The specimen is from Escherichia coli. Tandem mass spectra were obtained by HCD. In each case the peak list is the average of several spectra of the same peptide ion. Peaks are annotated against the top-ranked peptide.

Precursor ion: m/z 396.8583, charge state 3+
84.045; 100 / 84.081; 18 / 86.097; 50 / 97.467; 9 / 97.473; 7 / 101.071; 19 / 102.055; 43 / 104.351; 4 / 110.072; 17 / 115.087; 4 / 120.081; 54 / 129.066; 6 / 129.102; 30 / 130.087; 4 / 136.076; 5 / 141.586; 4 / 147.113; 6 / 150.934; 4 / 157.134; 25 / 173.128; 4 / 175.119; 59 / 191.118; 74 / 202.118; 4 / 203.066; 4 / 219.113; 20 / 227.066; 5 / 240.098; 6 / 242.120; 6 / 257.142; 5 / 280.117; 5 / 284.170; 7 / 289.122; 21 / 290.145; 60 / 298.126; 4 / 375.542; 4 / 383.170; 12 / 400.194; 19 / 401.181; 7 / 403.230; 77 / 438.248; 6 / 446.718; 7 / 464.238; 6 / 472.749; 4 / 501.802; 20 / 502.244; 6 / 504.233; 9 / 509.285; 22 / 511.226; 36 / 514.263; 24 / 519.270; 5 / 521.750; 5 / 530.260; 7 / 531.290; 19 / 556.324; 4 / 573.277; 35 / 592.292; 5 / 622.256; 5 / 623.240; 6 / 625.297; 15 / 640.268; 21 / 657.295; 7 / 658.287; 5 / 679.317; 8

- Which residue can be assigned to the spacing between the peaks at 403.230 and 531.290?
  Measured gap 128.060 versus residue mass 128.059: a match to glutamine (Q).

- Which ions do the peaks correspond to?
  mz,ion
175.119,y_1
290.145,y_2
403.230,y_3
202.118,y_3 2+
531.290,y_4
472.749,y_7 2+
530.260,y_8 2+
401.181,b_3
658.287,b_5
514.263,y_4-NH3
257.142,y_4-H2O 2+
464.238,y_7-NH3 2+
521.750,y_8-NH3 2+
227.066,b_2-H2O
383.170,b_3-H2O
511.226,b_4-H2O
640.268,b_5-H2O
102.055,a_1
400.194,int DRQ
84.045,immonium E-H2O
86.097,immonium L/I
101.071,immonium Q

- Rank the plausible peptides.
  EDRQEQLDR
Confidence: confident, 99%
Alternatives: none in contention

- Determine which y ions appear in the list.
  y1, y2, y3, y4, y7 and y8.